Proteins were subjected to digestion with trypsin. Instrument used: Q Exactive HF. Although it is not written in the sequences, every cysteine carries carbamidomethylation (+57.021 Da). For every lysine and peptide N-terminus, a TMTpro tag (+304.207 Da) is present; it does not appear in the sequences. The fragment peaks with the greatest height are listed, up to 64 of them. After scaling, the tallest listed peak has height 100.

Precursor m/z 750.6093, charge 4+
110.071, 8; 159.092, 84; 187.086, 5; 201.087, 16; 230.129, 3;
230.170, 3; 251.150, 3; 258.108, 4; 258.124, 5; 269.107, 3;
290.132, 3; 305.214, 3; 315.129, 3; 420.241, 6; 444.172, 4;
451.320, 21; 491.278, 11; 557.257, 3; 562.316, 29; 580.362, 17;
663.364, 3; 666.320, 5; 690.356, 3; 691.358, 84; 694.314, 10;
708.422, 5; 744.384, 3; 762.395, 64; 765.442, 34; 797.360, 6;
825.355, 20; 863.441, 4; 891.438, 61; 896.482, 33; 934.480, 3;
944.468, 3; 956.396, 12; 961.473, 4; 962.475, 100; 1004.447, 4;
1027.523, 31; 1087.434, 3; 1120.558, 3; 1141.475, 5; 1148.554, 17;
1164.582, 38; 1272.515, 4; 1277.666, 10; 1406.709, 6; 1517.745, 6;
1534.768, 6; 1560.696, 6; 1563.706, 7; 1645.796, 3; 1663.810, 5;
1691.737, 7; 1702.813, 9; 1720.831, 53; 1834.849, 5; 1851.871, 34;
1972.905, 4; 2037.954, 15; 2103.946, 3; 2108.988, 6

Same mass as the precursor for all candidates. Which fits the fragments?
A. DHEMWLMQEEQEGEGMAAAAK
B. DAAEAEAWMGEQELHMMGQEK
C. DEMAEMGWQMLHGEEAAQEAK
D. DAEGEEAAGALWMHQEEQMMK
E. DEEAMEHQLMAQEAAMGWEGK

Choice B, DAAEAEAWMGEQELHMMGQEK. Matched b and y fragment ions: 2 for A, 25 for B, 2 for C, 3 for D and 4 for E.

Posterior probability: 0.99
Labelled peaks:
110.07: immonium H
159.09: immonium W
201.09: AE internal
230.13: AW-28 internal
251.15: LH internal
258.11: EQ internal
258.12: AW internal
269.11: HM internal
305.21: whole tag
315.13: GEQ internal
420.24: b1
444.17: GEQE internal
451.32: y1
491.28: b2
562.32: b3
580.36: y2
663.36: a4
691.36: b4
708.42: y3
744.38: b5-18
762.40: b5
765.44: y4
863.44: a6
891.44: b6
896.48: y5
934.48: a7
944.47: b7-18
962.48: b7
1027.52: y6
1120.56: a8
1148.55: b8
1164.58: y7
1277.67: y8
1406.71: y9
1517.75: y10-17
1534.77: y10
1645.80: y11-18
1663.81: y11
1702.81: y12-18
1720.83: y12
1834.85: y13-17
1851.87: y13
1972.91: b15
2037.95: y14
2103.95: b16
2108.99: y15